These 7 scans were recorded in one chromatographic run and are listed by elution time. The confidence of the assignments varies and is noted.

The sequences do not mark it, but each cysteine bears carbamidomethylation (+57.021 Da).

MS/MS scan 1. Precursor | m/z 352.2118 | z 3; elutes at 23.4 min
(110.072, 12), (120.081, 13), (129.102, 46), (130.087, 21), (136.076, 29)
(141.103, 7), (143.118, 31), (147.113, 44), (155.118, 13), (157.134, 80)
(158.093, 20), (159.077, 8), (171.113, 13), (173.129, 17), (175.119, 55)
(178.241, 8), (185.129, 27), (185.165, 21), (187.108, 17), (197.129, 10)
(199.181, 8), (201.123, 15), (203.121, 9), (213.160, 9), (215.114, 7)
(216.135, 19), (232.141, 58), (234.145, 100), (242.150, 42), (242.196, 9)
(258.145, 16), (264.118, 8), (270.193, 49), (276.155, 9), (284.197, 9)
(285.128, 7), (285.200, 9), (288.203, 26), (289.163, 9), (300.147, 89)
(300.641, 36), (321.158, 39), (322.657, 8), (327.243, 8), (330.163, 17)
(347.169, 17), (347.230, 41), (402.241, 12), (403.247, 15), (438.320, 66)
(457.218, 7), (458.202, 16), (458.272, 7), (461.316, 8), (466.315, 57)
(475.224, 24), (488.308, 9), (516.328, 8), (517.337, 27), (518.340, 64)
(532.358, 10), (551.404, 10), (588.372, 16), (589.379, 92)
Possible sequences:
- RLPVIQDGR picked at isotope +1, moderate
- RLPVLQDGR picked at isotope +1, very low
Assignments (top candidate):
175.119,y1
232.141,y2
347.169,y3
475.224,y4
270.193,b2
466.315,b4
158.093,y1-NH3
215.114,y2-NH3
457.218,y4-H2O
458.202,y4-NH3
242.196,a2
438.320,a4

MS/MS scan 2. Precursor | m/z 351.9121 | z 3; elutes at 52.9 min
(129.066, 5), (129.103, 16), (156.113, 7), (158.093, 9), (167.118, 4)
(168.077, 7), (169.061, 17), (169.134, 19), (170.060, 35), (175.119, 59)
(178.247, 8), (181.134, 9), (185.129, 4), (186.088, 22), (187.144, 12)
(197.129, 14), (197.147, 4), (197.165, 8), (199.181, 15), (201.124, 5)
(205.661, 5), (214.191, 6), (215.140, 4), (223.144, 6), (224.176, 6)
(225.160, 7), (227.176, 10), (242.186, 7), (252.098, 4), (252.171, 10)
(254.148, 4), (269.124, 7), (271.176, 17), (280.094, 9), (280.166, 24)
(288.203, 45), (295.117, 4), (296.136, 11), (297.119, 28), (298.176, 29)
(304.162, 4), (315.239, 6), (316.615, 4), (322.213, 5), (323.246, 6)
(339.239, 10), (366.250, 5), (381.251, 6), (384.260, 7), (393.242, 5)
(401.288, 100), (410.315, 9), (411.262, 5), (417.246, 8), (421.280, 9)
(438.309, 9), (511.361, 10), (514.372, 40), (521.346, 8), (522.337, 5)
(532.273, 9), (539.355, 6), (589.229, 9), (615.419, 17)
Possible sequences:
- KIPVTILLR picked at isotope +1, very high
Assignments:
175.119,y1
288.203,y2
401.288,y3
514.372,y4
615.419,y5
242.186,b2
339.239,b3
438.309,b4
539.355,b5
158.093,y1-NH3
271.176,y2-NH3
384.260,y3-NH3
224.176,b2-H2O
225.160,b2-NH3
322.213,b3-NH3
421.280,b4-NH3
521.346,b5-H2O
214.191,a2
410.315,a4
511.361,a5
169.134,PV-CO internal
187.144,TI-CO internal
197.129,PV internal
199.181,IL-CO internal
201.124,VT internal
215.140,TI internal
227.176,IL internal
280.166,PVT-H2O internal
298.176,PVT internal
411.262,IPVT internal

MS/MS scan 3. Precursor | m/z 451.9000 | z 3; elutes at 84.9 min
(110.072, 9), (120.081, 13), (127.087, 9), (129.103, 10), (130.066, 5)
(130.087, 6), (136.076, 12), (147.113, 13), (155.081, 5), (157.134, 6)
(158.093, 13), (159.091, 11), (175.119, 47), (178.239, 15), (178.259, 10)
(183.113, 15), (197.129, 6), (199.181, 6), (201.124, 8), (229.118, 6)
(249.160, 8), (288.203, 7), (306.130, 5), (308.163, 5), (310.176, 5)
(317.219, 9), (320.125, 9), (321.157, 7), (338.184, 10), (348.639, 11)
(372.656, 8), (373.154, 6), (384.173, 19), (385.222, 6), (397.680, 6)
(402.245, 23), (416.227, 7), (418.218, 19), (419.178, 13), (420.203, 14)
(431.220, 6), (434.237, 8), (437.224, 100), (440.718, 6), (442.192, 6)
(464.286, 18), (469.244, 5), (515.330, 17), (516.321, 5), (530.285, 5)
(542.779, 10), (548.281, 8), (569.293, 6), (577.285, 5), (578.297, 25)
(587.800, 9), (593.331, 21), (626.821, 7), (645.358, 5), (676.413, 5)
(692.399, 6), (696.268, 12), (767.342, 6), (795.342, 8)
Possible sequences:
- TPAFVEGVINLR with a calcium ion in place of two protons (+37.947 Da) (unlocalised), high
Assignments:
175.119,y1
288.203,y2
402.245,y3
515.330,y4
469.244,y8²⁺
542.779,y9²⁺
578.297,y10²⁺
626.821,y11²⁺
418.218,y11³⁺
158.093,y1-NH3
385.222,y3-NH3
569.293,y10-H2O²⁺
120.081,imm. F

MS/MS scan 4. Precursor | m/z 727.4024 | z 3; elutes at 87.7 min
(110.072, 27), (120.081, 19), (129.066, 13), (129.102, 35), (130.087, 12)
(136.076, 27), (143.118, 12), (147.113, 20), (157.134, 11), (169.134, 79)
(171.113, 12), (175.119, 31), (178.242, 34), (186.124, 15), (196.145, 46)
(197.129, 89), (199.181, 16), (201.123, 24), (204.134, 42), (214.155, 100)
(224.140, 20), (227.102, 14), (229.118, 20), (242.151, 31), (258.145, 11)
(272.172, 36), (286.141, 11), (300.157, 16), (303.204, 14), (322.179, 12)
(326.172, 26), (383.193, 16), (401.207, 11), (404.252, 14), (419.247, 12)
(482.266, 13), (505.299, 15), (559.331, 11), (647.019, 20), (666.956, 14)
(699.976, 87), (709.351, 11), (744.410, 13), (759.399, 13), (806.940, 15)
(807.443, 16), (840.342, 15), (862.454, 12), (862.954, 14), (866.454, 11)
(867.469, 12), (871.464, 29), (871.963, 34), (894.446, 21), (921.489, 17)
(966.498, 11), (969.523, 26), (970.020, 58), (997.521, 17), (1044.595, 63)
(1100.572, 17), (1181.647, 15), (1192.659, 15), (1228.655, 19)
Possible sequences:
- QLPVEGVQFHPESILTTVGK picked at isotope +1, very high
Assignments:
147.113,y1
204.134,y2
303.204,y3
404.252,y4
505.299,y5
1044.595,y10
1181.647,y11
806.940,y15²⁺
871.464,y16²⁺
969.523,y18²⁺
242.151,b2
129.102,y1-H2O
130.087,y1-NH3
186.124,y2-H2O
862.454,y16-H2O²⁺
862.954,y16-NH3²⁺
224.140,b2-H2O
322.179,b3-NH3
214.155,a2
258.145,TVG internal
286.141,VEG internal
326.172,PVE internal
383.193,PVEG internal
482.266,PVEGV internal
110.072,imm. H
120.081,imm. F
807.443,y15²⁺ isotope
871.963,y16²⁺ isotope
970.020,y18²⁺ isotope

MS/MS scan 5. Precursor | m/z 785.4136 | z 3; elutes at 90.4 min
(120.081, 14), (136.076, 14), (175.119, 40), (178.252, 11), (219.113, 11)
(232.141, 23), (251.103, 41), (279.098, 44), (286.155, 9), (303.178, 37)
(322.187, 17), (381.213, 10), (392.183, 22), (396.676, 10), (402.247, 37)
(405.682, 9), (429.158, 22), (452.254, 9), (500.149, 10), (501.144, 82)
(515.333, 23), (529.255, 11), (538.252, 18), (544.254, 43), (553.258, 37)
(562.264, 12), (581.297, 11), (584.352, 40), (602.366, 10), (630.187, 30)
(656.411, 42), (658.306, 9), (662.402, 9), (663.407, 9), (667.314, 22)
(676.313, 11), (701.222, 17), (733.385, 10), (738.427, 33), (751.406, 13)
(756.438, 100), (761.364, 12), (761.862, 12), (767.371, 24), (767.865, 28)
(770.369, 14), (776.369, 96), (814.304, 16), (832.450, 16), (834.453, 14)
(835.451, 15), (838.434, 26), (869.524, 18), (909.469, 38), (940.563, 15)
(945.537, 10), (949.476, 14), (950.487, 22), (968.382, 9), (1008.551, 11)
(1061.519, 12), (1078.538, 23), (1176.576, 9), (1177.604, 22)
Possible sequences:
- VPWIHAQITN(+0.98)GGAVASGIEAAYK, low
- VPWIHAQITNGGAVASGIEAAYK picked at isotope +1, very low
Assignments (top candidate):
381.213,y3
452.254,y4
581.297,y5
751.406,y7
838.434,y8
909.469,y9
1008.551,y10
832.450,b7
945.537,b8
733.385,y7-H2O
136.076,imm. Y

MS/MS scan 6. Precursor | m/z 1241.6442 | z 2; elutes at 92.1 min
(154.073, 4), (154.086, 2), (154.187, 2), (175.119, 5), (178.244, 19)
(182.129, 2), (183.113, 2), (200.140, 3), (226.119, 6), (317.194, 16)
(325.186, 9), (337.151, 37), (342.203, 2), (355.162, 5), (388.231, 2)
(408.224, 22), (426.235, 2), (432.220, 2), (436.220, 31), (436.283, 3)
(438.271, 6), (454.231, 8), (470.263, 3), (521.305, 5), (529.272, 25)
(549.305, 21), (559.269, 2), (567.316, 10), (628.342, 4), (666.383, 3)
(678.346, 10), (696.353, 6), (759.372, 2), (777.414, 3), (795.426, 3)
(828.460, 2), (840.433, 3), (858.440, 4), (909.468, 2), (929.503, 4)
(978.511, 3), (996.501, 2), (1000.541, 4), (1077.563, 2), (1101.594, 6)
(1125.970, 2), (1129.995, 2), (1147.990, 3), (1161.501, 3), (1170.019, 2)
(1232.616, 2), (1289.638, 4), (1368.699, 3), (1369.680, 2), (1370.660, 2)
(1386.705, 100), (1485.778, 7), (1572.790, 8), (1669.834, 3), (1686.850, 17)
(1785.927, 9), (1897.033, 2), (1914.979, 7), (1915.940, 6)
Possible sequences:
- EPQVIEVNSVPGMTATSLVPDAAR picked at isotope +1, very high
Assignments:
175.119,y1
317.194,y3
432.220,y4
529.272,y5
628.342,y6
828.460,y8
929.503,y9
1000.541,y10
1101.594,y11
1232.616,y12
1289.638,y13
1386.705,y14
1485.778,y15
1572.790,y16
1686.850,y17
1785.927,y18
1914.979,y19
355.162,b3
454.231,b4
567.316,b5
696.353,b6
795.426,b7
909.468,b8
996.501,b9
1368.699,y14-H2O
1369.680,y14-NH3
1669.834,y17-NH3
337.151,b3-H2O
436.220,b4-H2O
549.305,b5-H2O
678.346,b6-H2O
777.414,b7-H2O
1077.563,b10-H2O
426.235,a4
226.119,PQ internal
325.186,PQV internal
342.203,VIE internal
438.271,PQVI internal
470.263,QVIE internal
666.383,PQVIEV internal

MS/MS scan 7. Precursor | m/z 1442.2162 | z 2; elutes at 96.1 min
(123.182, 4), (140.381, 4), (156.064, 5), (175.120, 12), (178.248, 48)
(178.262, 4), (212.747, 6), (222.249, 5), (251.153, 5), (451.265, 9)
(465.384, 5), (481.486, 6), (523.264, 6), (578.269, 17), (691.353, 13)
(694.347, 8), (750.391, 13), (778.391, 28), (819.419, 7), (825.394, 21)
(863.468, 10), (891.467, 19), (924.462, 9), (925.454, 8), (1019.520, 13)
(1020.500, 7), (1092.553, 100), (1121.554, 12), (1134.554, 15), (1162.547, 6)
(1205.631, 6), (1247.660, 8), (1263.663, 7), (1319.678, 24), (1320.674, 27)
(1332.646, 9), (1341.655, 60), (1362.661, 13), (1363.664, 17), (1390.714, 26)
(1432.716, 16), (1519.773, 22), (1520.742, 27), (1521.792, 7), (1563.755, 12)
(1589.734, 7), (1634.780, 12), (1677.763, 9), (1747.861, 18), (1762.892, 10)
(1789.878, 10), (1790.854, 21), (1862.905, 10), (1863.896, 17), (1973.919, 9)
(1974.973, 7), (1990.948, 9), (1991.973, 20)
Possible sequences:
- LSPAGSQHIQDLDEAGGIPAVMNELYR picked at isotope +2, very high
Assignments:
175.120,y1
451.265,y3
694.347,y5
825.394,y6
924.462,y7
1092.553,y9
1205.631,y10
1319.678,y12
1390.714,y13
1519.773,y14
1634.780,y15
1747.861,y16
1862.905,y17
1990.948,y18
778.391,b8
891.467,b9
1019.520,b10
1134.554,b11
1362.661,b13
1789.878,b18
1973.919,y18-NH3
1332.646,y25-NH3²⁺
1020.500,b21-NH3²⁺
750.391,a8
863.468,a9
1432.716,precursor-NH3²⁺
251.153,HI internal
578.269,PAGSQH internal
1320.674,y12 isotope
1363.664,b13 isotope
1863.896,y17 isotope

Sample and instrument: Material from Moorella thermoacetica ATCC 39073 was analysed. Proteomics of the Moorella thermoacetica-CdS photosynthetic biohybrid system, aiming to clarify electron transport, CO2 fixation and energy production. Sample conditions: strain: ATCC 39073. Enzyme: trypsin. Mass spectrometer Orbitrap Fusion Lumos, fragmentation HCD.